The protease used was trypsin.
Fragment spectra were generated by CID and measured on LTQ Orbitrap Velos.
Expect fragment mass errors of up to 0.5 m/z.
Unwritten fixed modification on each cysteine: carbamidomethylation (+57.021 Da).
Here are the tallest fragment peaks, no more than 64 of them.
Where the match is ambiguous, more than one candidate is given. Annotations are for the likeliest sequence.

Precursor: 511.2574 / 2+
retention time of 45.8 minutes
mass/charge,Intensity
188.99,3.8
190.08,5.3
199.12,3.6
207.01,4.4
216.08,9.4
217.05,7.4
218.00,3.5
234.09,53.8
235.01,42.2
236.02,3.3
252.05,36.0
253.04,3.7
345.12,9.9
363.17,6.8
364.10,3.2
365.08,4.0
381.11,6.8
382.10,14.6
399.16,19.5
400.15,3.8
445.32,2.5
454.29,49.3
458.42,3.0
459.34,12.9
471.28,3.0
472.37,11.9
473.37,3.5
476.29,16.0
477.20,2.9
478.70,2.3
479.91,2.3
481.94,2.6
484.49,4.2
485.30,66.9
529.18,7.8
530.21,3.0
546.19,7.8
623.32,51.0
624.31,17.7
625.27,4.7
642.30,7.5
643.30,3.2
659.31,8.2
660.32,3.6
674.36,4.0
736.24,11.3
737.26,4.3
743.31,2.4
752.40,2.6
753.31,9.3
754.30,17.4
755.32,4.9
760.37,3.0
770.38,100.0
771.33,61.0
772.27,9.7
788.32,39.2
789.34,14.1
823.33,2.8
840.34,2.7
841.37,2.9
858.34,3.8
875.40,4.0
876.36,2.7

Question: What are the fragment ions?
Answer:
770.38 → y6
771.33 → y6+i
234.09 → y2
623.32 → y5
454.29 → y7^2
788.32 → b6
252.05 → b2
399.16 → b3
624.31 → y5+i
476.29 → y4
382.10 → b3-NH3
789.34 → b6+i
345.12 → y3-H2O
216.08 → y2-H2O
753.31 → y6-NH3
659.31 → b5
529.18 → b4-NH3
546.19 → b4
642.30 → b5-NH3
381.11 → b3-H2O
363.17 → y3
875.40 → b7
858.34 → b7-NH3
400.15 → b3+i
660.32 → b5+i
643.30 → b5-NH3+i
760.37 → a6
530.21 → b4-NH3+i
477.20 → y4+i
876.36 → b7+i
752.40 → y6-H2O

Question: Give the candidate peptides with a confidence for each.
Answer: NHFFIESK
Conf.: secure

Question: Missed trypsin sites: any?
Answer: None.